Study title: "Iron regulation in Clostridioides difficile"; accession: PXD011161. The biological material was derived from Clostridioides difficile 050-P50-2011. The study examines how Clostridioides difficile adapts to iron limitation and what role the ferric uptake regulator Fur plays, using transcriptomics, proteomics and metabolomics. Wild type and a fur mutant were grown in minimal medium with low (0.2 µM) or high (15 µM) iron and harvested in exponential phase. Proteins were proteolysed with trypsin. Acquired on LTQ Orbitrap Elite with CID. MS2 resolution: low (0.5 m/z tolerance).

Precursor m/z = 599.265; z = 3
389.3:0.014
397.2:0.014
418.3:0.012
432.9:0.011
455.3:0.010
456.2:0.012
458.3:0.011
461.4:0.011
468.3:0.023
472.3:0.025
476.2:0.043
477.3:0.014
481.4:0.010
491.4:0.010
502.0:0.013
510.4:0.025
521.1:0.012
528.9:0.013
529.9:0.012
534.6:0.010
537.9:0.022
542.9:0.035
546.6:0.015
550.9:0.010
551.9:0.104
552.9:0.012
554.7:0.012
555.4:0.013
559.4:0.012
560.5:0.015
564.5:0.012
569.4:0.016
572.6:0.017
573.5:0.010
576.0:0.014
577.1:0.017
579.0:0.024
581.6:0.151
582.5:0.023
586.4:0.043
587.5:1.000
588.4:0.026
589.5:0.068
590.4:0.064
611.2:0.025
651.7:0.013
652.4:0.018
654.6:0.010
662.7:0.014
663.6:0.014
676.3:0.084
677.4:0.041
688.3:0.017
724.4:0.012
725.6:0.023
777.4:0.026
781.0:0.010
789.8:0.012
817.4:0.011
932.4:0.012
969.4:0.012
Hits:
1. ASANQSEEDSTSLEEAK (0.90)
PTMs: none
Molecular formula: C70H114N20O35
Calculated mass: 1794.7755 Da
Share of listed intensity explained: 19%
Organism: Clostridioides difficile
Neutral mass: 1794.773 Da
Stretches of unproven order: A1-Q5, S6-S10, E15-K17
Peak identities: 476.2 -> y4; 589.5 -> y5; 676.3 -> y6; 777.4 -> y7; 472.3 -> b5; 510.4 -> b10++; 725.6 -> b14++; 551.9 -> b11-H2O++; 477.3 -> y4 isotope; 677.4 -> y6 isotope